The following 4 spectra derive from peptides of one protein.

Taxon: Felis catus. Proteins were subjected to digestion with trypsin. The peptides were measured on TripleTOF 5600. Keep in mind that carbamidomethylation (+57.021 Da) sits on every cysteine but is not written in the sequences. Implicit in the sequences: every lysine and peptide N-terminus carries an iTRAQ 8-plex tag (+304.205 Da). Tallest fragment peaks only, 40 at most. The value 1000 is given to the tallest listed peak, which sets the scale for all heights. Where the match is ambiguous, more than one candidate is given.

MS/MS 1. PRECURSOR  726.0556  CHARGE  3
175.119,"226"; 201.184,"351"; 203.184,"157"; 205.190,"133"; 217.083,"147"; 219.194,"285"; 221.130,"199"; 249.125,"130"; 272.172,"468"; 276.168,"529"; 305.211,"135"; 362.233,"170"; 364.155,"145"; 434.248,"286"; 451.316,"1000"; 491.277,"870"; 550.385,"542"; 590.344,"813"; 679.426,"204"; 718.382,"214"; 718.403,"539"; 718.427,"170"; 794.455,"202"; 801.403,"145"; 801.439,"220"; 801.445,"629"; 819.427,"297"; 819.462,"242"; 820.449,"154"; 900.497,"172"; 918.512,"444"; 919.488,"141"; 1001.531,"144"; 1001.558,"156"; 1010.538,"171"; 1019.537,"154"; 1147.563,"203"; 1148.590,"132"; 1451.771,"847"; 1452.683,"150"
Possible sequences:
1. GEVQTVTFDTDEVK [0.99]
Annotated peaks: 451.32 (y1); 550.39 (y2); 679.43 (y3); 794.46 (y4); 1010.54 (y6); 362.23 (b1); 491.28 (b2); 590.34 (b3); 718.40 (b4); 918.51 (b6); 801.44 (b5-H2O); 900.50 (b6-H2O); 1001.56 (b7-H2O); 217.08 (DT internal); 221.13 (TF-CO internal); 249.13 (TF internal); 305.21 (whole tag)

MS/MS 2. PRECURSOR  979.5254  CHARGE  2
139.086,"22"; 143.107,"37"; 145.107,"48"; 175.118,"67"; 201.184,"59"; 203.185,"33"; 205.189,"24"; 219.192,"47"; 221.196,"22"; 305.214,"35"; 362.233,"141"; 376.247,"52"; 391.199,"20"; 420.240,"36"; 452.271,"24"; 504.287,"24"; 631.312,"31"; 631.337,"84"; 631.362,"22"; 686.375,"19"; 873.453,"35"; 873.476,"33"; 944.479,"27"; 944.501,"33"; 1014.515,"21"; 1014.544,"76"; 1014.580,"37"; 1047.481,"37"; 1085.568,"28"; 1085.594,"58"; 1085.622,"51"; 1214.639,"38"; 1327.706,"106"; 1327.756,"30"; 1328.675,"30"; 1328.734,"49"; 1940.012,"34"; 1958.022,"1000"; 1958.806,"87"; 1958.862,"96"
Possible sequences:
1. GPGDLEAPSNLVISER [0.99]
Annotated peaks: 175.12 (y1); 391.20 (y3); 504.29 (y4); 1014.54 (y9); 1085.59 (y10); 1214.64 (y11); 1327.71 (y12); 362.23 (b1); 631.34 (b4); 873.45 (b6); 944.50 (b7); 305.21 (whole tag)

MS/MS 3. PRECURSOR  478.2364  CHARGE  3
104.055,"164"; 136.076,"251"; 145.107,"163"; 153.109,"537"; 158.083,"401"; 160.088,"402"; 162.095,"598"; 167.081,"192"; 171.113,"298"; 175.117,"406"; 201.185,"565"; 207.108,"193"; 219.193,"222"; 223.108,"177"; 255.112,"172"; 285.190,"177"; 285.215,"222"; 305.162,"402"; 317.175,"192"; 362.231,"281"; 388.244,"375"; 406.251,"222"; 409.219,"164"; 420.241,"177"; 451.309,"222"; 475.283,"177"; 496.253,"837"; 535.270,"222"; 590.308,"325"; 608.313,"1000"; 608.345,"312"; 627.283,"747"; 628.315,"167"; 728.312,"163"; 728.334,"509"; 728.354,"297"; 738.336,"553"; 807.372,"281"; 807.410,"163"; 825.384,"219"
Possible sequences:
1. TSDPTMSSFR [0.99]
Annotated peaks: 175.12 (y1); 409.22 (y3); 496.25 (y4); 627.28 (y5); 728.33 (y6); 825.38 (y7); 406.25 (b1); 608.31 (b3); 305.16 (y2-NH3); 807.37 (y7-H2O); 475.28 (b2-H2O); 590.31 (b3-H2O); 104.06 (imm M)

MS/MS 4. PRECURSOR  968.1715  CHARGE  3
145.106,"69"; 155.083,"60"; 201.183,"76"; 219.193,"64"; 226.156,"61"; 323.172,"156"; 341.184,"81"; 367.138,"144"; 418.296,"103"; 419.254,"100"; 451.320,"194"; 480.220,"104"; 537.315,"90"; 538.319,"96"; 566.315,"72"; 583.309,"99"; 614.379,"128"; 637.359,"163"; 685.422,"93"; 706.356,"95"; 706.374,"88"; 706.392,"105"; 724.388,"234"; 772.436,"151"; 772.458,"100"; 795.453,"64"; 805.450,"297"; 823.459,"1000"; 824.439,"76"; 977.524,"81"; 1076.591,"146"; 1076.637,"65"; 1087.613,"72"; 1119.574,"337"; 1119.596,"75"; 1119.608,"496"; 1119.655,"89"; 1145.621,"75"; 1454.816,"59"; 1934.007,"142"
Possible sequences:
1. NFASVPGVSLESGSFPSYSAYK [0.99]
Annotated peaks: 451.32 (y1); 614.38 (y2); 685.42 (y3); 772.46 (y4); 1119.60 (y7); 419.25 (b1); 566.32 (b2); 637.36 (b3); 724.39 (b4); 823.46 (b5); 977.52 (b7); 1076.59 (b8); 706.37 (b4-H2O); 805.45 (b5-H2O); 1145.62 (b9-H2O); 538.32 (a2); 583.31 (PGVSLE internal)

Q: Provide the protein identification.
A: Collagen type XII alpha 1 chain (COL12A1, A0ABI7XGY5).